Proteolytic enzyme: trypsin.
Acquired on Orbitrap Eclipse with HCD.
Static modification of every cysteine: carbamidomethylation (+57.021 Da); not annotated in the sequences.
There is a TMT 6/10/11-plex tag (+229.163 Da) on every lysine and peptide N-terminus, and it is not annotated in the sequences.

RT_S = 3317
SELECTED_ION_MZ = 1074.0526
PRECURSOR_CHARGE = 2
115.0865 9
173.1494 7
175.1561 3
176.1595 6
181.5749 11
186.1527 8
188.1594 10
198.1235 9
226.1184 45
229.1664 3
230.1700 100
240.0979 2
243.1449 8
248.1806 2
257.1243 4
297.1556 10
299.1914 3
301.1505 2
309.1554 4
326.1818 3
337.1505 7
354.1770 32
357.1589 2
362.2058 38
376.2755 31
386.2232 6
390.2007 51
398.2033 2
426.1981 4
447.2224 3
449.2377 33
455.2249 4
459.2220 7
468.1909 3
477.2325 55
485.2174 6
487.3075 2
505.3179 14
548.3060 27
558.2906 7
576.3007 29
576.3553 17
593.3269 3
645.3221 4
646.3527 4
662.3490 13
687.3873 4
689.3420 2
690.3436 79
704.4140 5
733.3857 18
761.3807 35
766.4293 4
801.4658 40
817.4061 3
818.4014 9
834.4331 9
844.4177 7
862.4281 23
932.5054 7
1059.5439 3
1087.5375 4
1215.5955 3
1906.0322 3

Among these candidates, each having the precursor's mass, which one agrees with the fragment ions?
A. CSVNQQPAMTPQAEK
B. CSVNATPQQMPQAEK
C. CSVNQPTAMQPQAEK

B; CSVNATPQQMPQAEK.

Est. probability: 99%
Fragment annotation:
230.1700	intact tag
690.3436	b4
477.2325	b2
390.2007	b1
226.1184	internal PQ
801.4658	y5
362.2058	a1
761.3807	b5
449.2377	a2
354.1770	internal PQQ
376.2755	y1
576.3007	b3
548.3060	a3
862.4281	b6
733.3857	a5
576.3553	y3
505.3179	y2
662.3490	a4
297.1556	internal PQA
834.4331	a6
198.1235	internal PQ-CO
844.4177	b6-H2O
932.5054	y6
459.2220	b2-H2O
558.2906	b3-H2O
485.2174	internal PQQM
704.4140	y4
1087.5375	b8
257.1243	internal QQ
426.1981	internal PQAE
687.3873	y4-NH3
455.2249	internal TPQQ
1059.5439	a8
1215.5955	b9
398.2033	internal ATPQ
301.1505	internal SVN
357.1589	internal QMP
487.3075	y2-H2O